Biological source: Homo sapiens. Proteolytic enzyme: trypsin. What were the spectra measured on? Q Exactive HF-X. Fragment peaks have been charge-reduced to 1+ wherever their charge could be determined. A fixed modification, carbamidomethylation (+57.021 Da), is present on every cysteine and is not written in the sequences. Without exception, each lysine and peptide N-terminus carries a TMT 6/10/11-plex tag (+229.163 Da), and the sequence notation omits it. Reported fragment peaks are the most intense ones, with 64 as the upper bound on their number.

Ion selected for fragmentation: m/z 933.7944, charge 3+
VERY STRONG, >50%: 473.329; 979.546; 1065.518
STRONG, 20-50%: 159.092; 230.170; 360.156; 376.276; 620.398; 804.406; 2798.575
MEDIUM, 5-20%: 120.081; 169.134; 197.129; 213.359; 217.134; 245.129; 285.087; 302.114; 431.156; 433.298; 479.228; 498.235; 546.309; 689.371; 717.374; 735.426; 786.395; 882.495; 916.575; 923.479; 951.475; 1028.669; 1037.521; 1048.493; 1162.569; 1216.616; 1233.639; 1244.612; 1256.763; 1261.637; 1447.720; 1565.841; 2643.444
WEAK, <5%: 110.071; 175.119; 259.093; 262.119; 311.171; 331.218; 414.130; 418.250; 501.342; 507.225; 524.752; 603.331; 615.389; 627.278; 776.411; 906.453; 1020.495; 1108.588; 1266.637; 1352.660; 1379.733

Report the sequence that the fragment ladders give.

The precursor at m/z 933.7944, charge 3+, has a neutral mass of 2798.361 Da.

For the y series, read from the C-terminus and start from water plus a proton (19.018):
y1 376.276: +357.258 = K(+229.16)
y2 473.329: +97.053 = P
y3 620.398: +147.069 = F
y4 735.426: +115.028 = D
y5 882.495: +147.069 = F
y6 979.546: +97.051 = P
y7 1108.588: +129.042 = E
y9 1352.660: +244.072 = a gap that fits D + E, or M(+15.99) + P (order open)
Delta mass, final y ion to intact peptide (MH+): 1446.71 = a stretch of undetermined residues

b ladder from the N-terminus, baseline proton = 1.007:
b1 331.218: +330.211 = T with the terminal +229.16
b2 418.250: +87.032 = S
b3 546.309: +128.059 = Q
b4 603.331: +57.022 = G
b5 717.374: +114.043 = N
b6 804.406: +87.032 = S
b7 951.475: +147.069 = F
b8 1065.518: +114.043 = N
b9 1162.569: +97.051 = P
b10 1261.637: +99.068 = V
b11 1447.720: +186.083 = W

What the steps support is TSQGNSFNPVW<244.072>EPFDFPK; they leave the rest open.

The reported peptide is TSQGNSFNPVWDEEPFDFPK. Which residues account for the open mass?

DE weighs 244.070, for the gap of 244.072.
The peptide's calculated mass is 2798.359 Da.

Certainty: secure
Interpreted peaks:
- 120.081: Imm-F
- 159.092: Imm-W
- 169.134: PV-CO internal
- 197.129: PV internal
- 217.134: PF-CO internal
- 230.170: whole tag
- 245.129: PF internal
- 259.093: EE internal
- 262.119: FN internal
- 302.114: WD internal
- 311.171: NPV internal
- 331.218: b1
- 360.156: PFD internal
- 376.276: y1
- 418.250: b2
- 431.156: WDE internal
- 473.329: y2
- 498.235: PVWD internal
- 507.225: PFDF internal
- 546.309: b3
- 603.331: b4
- 620.398: y3
- 627.278: PVWDE internal
- 717.374: b5
- 735.426: y4
- 776.411: a6
- 786.395: b6-H2O
- 804.406: b6
- 882.495: y5
- 923.479: a7
- 951.475: b7
- 979.546: y6
- 1037.521: a8
- 1048.493: b8-NH3
- 1065.518: b8
- 1108.588: y7
- 1162.569: b9
- 1233.639: a10
- 1244.612: b10-NH3
- 1261.637: b10
- 1352.660: y9
- 1447.720: b11